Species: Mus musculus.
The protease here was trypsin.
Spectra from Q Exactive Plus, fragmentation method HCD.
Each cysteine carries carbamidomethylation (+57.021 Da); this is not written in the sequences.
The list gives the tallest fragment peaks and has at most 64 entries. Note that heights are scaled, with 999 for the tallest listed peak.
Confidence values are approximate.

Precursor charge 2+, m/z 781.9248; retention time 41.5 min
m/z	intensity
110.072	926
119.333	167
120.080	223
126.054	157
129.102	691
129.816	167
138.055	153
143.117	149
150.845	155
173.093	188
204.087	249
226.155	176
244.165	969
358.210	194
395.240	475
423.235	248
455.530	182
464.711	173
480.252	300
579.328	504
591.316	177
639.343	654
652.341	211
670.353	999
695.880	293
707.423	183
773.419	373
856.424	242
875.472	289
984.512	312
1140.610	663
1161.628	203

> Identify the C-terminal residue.
It is lysine (K).

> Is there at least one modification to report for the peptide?
No, nothing to report.

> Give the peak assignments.
110.072  imm(H)
129.102  y1-H2O
173.093  b2
226.155  y2-H2O
244.165  y2
358.210  y3
395.240  a4
423.235  b4
480.252  b5
579.328  b6
639.343  y11++
652.341  y6-H2O
670.353  y6
695.880  y12++
707.423  b7
773.419  precursor-NH3++
856.424  y7
875.472  b8-H2O
984.512  y8
1140.610  y10

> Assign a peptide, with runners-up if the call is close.
TALHGVKWPQSNPK 0.99

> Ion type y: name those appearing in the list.
y2, y3, y6, y7, y8, y10, y11 and y12.

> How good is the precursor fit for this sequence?
That is an error of -0.9 ppm, since the calculated m/z is 781.9255.

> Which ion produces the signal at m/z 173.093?
You are looking at b2 at m/z 173.093, which corresponds to the first 2 residues (TA), charge 1+.